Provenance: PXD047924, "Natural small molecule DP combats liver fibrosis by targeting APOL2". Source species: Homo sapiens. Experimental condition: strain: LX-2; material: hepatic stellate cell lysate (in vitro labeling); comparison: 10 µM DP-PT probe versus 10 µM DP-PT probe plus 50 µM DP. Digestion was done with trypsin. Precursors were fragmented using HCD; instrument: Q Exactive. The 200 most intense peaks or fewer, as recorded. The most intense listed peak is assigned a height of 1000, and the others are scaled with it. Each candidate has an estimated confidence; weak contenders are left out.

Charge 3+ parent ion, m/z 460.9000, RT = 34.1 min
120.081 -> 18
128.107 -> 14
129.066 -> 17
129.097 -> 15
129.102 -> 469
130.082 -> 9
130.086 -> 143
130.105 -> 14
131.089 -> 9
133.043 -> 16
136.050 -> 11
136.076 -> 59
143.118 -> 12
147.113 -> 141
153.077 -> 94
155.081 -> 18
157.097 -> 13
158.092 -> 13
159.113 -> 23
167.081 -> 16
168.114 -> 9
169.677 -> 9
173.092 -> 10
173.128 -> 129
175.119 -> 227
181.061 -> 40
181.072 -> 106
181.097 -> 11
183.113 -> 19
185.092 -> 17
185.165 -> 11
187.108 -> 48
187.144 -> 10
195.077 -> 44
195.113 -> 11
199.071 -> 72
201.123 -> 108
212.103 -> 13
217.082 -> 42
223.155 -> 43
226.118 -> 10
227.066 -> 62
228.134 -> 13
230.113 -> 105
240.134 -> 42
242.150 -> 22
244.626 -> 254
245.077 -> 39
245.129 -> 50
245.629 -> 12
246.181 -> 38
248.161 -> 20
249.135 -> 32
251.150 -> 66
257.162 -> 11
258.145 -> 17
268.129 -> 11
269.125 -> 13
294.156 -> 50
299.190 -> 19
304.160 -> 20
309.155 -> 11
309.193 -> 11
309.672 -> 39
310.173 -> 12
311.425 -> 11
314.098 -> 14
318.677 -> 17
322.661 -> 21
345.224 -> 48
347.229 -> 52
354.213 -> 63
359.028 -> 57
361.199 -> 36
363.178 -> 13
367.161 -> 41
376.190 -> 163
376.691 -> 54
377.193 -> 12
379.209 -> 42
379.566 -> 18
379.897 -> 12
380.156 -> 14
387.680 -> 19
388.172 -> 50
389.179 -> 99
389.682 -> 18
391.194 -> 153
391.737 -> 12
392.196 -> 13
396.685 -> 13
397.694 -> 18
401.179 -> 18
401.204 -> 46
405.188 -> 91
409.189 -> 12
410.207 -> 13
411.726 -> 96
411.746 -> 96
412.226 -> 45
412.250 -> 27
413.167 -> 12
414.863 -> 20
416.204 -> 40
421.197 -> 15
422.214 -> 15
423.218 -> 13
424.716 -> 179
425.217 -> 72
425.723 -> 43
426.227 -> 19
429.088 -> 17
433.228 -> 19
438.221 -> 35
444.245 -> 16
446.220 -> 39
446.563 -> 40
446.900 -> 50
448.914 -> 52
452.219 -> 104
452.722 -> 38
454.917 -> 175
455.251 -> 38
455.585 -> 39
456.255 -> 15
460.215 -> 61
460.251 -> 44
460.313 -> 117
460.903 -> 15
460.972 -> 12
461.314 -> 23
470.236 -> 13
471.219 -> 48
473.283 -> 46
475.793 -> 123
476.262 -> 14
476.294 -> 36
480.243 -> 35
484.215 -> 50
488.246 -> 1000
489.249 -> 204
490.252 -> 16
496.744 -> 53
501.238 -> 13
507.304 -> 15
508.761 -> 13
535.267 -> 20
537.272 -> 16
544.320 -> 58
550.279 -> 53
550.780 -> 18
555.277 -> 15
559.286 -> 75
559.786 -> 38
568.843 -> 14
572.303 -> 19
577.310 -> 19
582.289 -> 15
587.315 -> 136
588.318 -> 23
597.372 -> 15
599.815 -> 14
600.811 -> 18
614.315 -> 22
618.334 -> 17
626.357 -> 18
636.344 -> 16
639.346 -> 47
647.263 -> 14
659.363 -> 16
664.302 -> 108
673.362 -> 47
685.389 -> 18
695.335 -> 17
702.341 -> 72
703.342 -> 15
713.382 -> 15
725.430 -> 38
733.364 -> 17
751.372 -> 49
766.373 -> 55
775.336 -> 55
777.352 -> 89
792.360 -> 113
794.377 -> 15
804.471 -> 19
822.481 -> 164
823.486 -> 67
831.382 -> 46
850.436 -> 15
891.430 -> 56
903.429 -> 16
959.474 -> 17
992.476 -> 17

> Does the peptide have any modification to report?
Yes, the peptide carries carbamylation on the N-terminus.

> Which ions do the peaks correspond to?
m/z 175.119: y1
m/z 304.160: y2
m/z 391.194: y3
m/z 488.246: y4
m/z 244.626: y4^2+
m/z 587.315: y5
m/z 702.341: y6
m/z 831.382: y7
m/z 959.474: y8
m/z 480.243: y8^2+
m/z 600.811: y10^2+
m/z 181.072: b1
m/z 294.156: b2
m/z 422.214: b3
m/z 794.377: b6
m/z 397.694: b6^2+
m/z 158.092: y1-NH3
m/z 470.236: y4-H2O
m/z 471.219: y4-NH3
m/z 535.267: y9-H2O^2+
m/z 405.188: b3-NH3
m/z 777.352: b6-NH3
m/z 389.179: b6-NH3^2+
m/z 438.221: b7-H2O^2+
m/z 153.077: a1
m/z 460.903: precursor^3+
m/z 245.129: y4^2+ M+1
m/z 245.629: y4^2+ M+2
m/z 389.682: b6-NH3^2+ M+1
m/z 392.196: y3 M+1
m/z 489.249: y4 M+1
m/z 490.252: y4 M+2
m/z 588.318: y5 M+1
m/z 703.342: y6 M+1

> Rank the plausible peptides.
[Carbamyl]-HIQKEDVPSER - 85%

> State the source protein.
Alpha-S1-casein (CSN1S1, P02662, Bos taurus), residues 95 to 105.

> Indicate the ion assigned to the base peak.
m/z 488.246, ion y4, the last 4 residues (PSER), charge 1+.